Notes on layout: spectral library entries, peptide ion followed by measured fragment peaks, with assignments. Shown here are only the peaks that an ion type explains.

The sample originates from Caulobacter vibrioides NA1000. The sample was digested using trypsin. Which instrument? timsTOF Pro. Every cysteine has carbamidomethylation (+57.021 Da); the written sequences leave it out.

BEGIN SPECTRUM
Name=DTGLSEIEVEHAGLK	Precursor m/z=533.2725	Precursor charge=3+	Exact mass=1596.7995
m/z intensity Ion
217.081 11.20 b2
256.092 20.20 b3-H2O
267.108 10.87 int EH
274.101 6.12 b3
317.218 15.05 y3
359.192 14.94 a4
369.177 10.21 b4-H2O
379.210 5.17 int HAGL
387.189 16.27 b4
388.256 24.52 y4
525.316 32.31 y5
585.253 14.25 b6-H2O
654.355 46.55 y6
662.861 8.70 y12^2
682.865 10.57 y13-NH3^2
735.408 4.39 y7-H2O
753.426 54.41 y7
864.464 19.48 y8-H2O
882.468 100.00 y8
995.553 88.03 y9
1106.585 17.61 y10-H2O
1124.597 29.93 y10
1211.628 98.09 y11
1381.730 50.00 y13
END SPECTRUM
Chance of being right: 99%

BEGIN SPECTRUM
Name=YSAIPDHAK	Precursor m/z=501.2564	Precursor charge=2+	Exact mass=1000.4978
m/z intensity Ion
304.130 11.79 b3-H2O
322.139 7.64 b3
355.205 37.77 y3
452.225 5.82 y4-H2O
549.277 8.01 y5-H2O
567.290 100.00 y5
680.372 14.70 y6
751.417 44.12 y7
838.437 37.11 y8
END SPECTRUM
Chance of being right: 99%

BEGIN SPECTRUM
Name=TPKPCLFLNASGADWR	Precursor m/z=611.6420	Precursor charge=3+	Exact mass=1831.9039
m/z intensity Ion
258.089 5.61 int PC
349.193 16.31 b6^2
361.198 33.13 y2
430.189 10.41 y8-NH3^2
479.258 44.14 b8^2
584.278 6.05 b5
604.282 57.03 y5
691.316 100.00 y6
697.369 40.38 b6
728.343 7.31 b14-NH3^2
762.354 35.35 y7
844.437 56.10 b7
876.386 62.30 y8
957.524 5.91 b8
989.477 22.44 y9
END SPECTRUM
Chance of being right: 99%

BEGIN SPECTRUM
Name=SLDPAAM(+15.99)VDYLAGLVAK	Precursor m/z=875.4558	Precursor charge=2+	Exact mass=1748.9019
m/z intensity Ion
284.123 4.99 int DPA
316.151 5.10 b3
317.218 2.66 y3
413.202 2.92 b4
484.240 4.02 b5
537.271 3.45 b6-H2O
555.276 10.46 b6
558.358 7.62 y6
601.266 2.42 int PAAM(+15.99)VD
671.444 6.86 y7
702.309 3.68 b7
801.384 3.35 b8
834.502 3.91 y8
866.459 1.54 precursor-H2O^2
949.528 8.14 y9
1048.604 18.55 y10
1195.633 5.90 y11
1263.605 1.79 b12
1266.665 1.72 y12
1337.704 1.92 y13
1370.766 9.55 y14-CH4SO
1434.765 100.00 y14
1549.796 22.24 y15
END SPECTRUM
Chance of being right: 99%

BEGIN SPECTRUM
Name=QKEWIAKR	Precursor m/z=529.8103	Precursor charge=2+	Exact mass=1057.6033
m/z intensity Ion
239.149 9.48 b2-H2O
303.215 3.69 y2
328.694 3.93 y5-NH3^2
357.221 4.40 y3-NH3
369.178 9.04 b3-NH3
374.250 17.48 y3
386.206 8.33 b3
393.226 4.28 y6-NH3^2
487.335 42.51 y4
520.800 100.00 precursor-H2O^2
555.257 9.52 b4-NH3
668.339 8.01 b5-NH3
673.416 45.51 y5
785.423 7.38 y6-NH3
802.457 64.35 y6
930.562 2.66 y7
END SPECTRUM
Chance of being right: 99%